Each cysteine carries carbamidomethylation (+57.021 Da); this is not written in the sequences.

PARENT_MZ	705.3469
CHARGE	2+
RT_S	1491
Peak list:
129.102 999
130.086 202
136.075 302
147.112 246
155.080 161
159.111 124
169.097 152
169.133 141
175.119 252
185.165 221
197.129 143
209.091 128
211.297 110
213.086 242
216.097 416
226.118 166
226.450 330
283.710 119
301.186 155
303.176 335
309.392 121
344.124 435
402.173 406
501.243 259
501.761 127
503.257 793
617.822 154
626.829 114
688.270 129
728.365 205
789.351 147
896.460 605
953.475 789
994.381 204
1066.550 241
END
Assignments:
mz,ion
175.119,y1
728.365,y7
896.460,y9
953.475,y10
1066.550,y11
213.086,b2
344.124,b3
226.118,int(GPA)
Putative peptide: DPMLGPAPAEGQAR (probable)
Mods: none
Molecular formula: C59H96N18O20S
Precursor error: +1.7 ppm
Explained intensity: 30%
Bond coverage: 6 of 13
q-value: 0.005
Observed mass: 1408.679 Da
Stretches of unproven order: D1-P2, P6-A7, P8-A13

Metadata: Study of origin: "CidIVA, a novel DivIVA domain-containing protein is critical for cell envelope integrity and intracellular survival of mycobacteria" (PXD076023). Sample conditions: organism: Mycobacterium smegmatis; material: cell lysate immunoprecipitate; treatment: anti-FLAG pull-down; time: 12 h growth. The peptides come from proteins digested with trypsin. Fragment spectra were generated by HCD and measured on orbitrap.